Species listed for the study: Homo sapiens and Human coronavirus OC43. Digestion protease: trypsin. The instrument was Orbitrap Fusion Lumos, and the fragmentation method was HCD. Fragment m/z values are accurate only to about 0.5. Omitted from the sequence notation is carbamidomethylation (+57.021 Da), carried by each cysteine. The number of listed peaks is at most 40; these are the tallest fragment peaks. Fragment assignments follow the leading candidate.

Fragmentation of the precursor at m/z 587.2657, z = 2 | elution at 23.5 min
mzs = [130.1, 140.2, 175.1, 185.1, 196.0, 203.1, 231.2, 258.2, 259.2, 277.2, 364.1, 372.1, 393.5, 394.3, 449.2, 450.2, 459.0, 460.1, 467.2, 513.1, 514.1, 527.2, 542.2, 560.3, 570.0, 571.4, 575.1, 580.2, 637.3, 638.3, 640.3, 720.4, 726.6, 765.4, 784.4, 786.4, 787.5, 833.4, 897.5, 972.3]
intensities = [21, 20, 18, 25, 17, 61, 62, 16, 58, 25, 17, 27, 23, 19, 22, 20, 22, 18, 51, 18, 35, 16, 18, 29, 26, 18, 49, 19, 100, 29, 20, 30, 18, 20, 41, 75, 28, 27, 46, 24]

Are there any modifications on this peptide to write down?
Yes, record oxidation on M2 and oxidation on M4.

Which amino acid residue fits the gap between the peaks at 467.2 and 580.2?
The residue mass of leucine or isoleucine (L/I) is 113.1, which matches the gap of 113.0.

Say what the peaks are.
637.3	y5+
467.2	y3+
897.5	y7+
784.4	y6+
638.3	y5+ isotope
372.1	b3-H2O+
277.2	b2+
449.2	y3-H2O+ or y7++
580.2	y4+
175.1	y1+

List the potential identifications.
1. EM[+15.9949]LM[+15.9949]GIYER [0.99]

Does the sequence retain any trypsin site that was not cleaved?
It has none.

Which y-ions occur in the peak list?
y1, y3, y4, y5, y6 and y7.

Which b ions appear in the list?
b2.